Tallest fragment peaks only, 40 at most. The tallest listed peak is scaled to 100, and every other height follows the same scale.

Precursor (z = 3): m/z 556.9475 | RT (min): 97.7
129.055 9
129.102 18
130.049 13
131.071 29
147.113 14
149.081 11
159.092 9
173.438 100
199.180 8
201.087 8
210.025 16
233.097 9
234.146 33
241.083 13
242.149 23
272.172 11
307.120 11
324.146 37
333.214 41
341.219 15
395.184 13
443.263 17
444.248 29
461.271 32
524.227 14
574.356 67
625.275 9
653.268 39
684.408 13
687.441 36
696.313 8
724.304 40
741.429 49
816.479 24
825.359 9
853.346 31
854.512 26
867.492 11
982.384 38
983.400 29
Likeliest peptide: WHAEEAEELLQVSK
Probability: 99%
PTMs: none
Theoretical neutral mass: 1667.8155 Da
Intensity explained: 62%
Backbone bonds with an ion: 12 of 13
Organism: Mus musculus
Order not fixed by the main ion series: W1-H2
Marked peaks: 574.356 = y5 | 333.214 = y3 | 724.304 = b6 | 653.268 = b5 | 982.384 = b8 | 324.146 = b2 | 687.441 = y6 | 234.146 = y2 | 461.271 = y4 | 853.346 = b7 | 444.248 = y4-NH3 | 816.479 = y7 | 242.149 = LQ internal | 129.102 = y1-H2O | 443.263 = y4-H2O | 341.219 = LQV internal | 147.113 = y1 | 524.227 = b4 | 395.184 = b3 | 159.092 = imm(W) | 625.275 = a5 | 201.087 = AE internal | 696.313 = a6

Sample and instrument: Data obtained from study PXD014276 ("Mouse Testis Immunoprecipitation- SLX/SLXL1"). Sample from Mus musculus. Immunoprecipitation of SLX/SLXL1 from mouse testis lysate followed by mass spectrometry. Testes from wild type, Slx knockout, Slxl1 knockout and double knockout males were compared to identify interacting proteins. Sample conditions: material: testis lysate; treatment: SLX/SLXL1 antibody immunoprecipitation. The protease used was trypsin. Tandem mass spectra were obtained by HCD.